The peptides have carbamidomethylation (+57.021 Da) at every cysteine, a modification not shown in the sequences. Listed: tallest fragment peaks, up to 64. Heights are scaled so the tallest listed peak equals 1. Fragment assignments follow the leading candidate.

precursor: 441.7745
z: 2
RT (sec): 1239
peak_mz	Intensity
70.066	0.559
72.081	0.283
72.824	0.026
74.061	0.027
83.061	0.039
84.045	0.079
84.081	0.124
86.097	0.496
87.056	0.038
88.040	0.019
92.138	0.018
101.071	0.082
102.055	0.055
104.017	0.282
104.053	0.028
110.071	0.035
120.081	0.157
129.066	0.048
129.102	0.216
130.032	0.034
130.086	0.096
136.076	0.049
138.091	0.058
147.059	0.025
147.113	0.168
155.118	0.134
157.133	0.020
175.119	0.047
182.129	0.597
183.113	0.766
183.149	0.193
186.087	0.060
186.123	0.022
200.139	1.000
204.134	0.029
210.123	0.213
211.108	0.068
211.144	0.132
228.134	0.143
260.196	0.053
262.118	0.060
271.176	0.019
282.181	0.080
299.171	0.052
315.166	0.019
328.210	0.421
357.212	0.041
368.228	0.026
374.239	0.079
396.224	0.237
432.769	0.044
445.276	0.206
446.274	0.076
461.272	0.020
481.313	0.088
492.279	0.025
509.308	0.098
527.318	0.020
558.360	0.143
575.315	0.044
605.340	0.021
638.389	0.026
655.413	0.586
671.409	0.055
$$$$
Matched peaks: 147.113 y1; 260.196 y2; 374.239 y3; 445.276 y4; 558.360 y5; 655.413 y6; 328.210 y6(2+); 228.134 b2; 509.308 b5; 129.102 y1-H2O; 130.086 y1-NH3; 357.212 y3-NH3; 638.389 y6-NH3; 210.123 b2-H2O; 211.108 b2-NH3; 492.279 b5-NH3; 605.340 b6-H2O; 101.071 a1; 200.139 a2; 481.313 a5; 432.769 precursor-H2O(2+); 183.149 int. PL-CO; 186.087 int. AN; 211.144 int. PL; 282.181 int. PLA; 299.171 int. LAN; 396.224 int. PLAN; 70.066 immonium P; 72.081 immonium V; 84.045 immonium Q-NH3; 84.081 immonium K-NH3; 86.097 immonium L/I; 87.056 immonium N
Call: QVPLANIK
Reliability: 0.99
Modified residues: none; Elemental formula: C40H71N11O11; Mass error: +1.1 ppm; Share of listed intensity explained: 68%; Bonds covered: 6 of 7; Observed mass: 881.534 Da; Residues the ladder does not order: Q1-V2

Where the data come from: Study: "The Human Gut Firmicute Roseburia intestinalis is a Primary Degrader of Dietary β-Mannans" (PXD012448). Sample origin: Roseburia intestinalis L1-82. The study asks how the gut Firmicute Roseburia intestinalis degrades dietary β-mannans. Cultures grown on YCFA with glucose or acetylated galactoglucomannan (AcGGM) as sole carbon source were compared by label-free proteomics of gel-fractionated proteins. Experimental condition: strain: L1-82; genome: PRJNA30005; medium: YCFA with 0.5% glucose; time: mid-exponential phase. The proteins were cleaved with trypsin. These are HCD spectra acquired on Q Exactive.